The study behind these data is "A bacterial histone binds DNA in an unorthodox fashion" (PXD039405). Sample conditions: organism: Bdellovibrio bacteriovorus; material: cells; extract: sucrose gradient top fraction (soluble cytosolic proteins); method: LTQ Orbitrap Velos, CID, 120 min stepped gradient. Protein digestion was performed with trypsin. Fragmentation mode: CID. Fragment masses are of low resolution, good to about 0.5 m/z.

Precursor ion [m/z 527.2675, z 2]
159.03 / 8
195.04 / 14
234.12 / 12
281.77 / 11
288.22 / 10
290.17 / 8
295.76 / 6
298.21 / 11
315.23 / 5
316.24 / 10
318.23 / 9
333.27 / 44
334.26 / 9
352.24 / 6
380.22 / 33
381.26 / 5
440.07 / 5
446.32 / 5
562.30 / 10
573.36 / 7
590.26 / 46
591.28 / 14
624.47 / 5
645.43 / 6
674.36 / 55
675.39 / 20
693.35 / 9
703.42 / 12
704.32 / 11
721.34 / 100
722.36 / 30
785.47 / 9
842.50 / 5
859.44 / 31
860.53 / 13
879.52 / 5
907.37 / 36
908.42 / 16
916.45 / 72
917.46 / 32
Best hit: HGGQPIMWK (99%)
Matched intensity: 88% | Bonds covered: 6 of 8 | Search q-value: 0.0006 | Precursor neutral mass: 1052.520 Da
Assignments: 721.34 (b7); 916.45 (y8); 674.36 (y5); 590.26 (b6); 333.27 (y2); 907.37 (b8); 380.22 (b4); 917.46 (y8 13C); 859.44 (y7); 722.36 (b7 13C); 675.39 (y5 13C); 908.42 (b8 13C); 195.04 (b2); 591.28 (b6 13C); 860.53 (y7 13C); 703.42 (b7-H2O); 234.12 (b3-H2O); 316.24 (y2-NH3); 562.30 (a6); 693.35 (a7); 785.47 (y6-NH3); 159.03 (immonium W); 573.36 (b6-NH3); 295.76 (b6^2+); 381.26 (b4 13C); 315.23 (y2-H2O); 446.32 (y3-H2O); 879.52 (a8); 842.50 (y7-NH3)